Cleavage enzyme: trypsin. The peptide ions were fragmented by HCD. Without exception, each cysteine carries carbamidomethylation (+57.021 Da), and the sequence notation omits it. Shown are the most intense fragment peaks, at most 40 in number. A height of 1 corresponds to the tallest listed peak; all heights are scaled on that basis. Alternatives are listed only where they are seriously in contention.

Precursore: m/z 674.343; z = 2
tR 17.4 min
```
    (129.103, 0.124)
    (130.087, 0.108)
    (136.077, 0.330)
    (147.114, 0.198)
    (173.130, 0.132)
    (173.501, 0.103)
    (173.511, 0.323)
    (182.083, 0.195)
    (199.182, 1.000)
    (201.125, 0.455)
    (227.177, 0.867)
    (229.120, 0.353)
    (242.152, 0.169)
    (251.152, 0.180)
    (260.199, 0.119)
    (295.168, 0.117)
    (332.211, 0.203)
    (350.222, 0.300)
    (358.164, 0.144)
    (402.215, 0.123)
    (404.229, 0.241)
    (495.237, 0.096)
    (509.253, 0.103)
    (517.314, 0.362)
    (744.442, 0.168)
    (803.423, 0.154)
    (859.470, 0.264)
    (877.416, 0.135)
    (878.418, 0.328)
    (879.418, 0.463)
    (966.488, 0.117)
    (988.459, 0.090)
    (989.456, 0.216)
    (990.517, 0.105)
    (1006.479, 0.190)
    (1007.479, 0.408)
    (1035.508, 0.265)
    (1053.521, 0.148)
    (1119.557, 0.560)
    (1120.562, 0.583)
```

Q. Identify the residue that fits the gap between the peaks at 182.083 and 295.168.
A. The gap is 113.085, which matches leucine or isoleucine (L/I), residue mass 113.084.

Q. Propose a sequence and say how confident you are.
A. HLVPQGNGYSLY, 99%

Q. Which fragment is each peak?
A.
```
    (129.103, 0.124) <?>
    (130.087, 0.108) <?>
    (136.077, 0.330) <immonium Y>
    (147.114, 0.198) <?>
    (173.130, 0.132) <?>
    (173.501, 0.103) <?>
    (173.511, 0.323) <?>
    (182.083, 0.195) <y1>
    (199.182, 1.000) <?>
    (201.125, 0.455) <?>
    (227.177, 0.867) <?>
    (229.120, 0.353) <?>
    (242.152, 0.169) <?>
    (251.152, 0.180) <b2>
    (260.199, 0.119) <?>
    (295.168, 0.117) <y2>
    (332.211, 0.203) <b3-H2O>
    (350.222, 0.300) <b3>
    (358.164, 0.144) <?>
    (402.215, 0.123) <b8++>
    (404.229, 0.241) <?>
    (495.237, 0.096) <?>
    (509.253, 0.103) <?>
    (517.314, 0.362) <?>
    (744.442, 0.168) <?>
    (803.423, 0.154) <b8>
    (859.470, 0.264) <?>
    (877.416, 0.135) <?>
    (878.418, 0.328) <?>
    (879.418, 0.463) <?>
    (966.488, 0.117) <b9>
    (988.459, 0.090) <?>
    (989.456, 0.216) <?>
    (990.517, 0.105) <?>
    (1006.479, 0.190) <?>
    (1007.479, 0.408) <?>
    (1035.508, 0.265) <b10-H2O>
    (1053.521, 0.148) <b10>
    (1119.557, 0.560) <?>
    (1120.562, 0.583) <?>
```

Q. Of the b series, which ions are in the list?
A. b2, b3, b8, b9 and b10.

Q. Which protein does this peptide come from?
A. Branched-chain-amino-acid aminotransferase, mitochondrial (BAT1, P38891), residues 148 to 159.

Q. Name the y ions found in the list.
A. y1 and y2.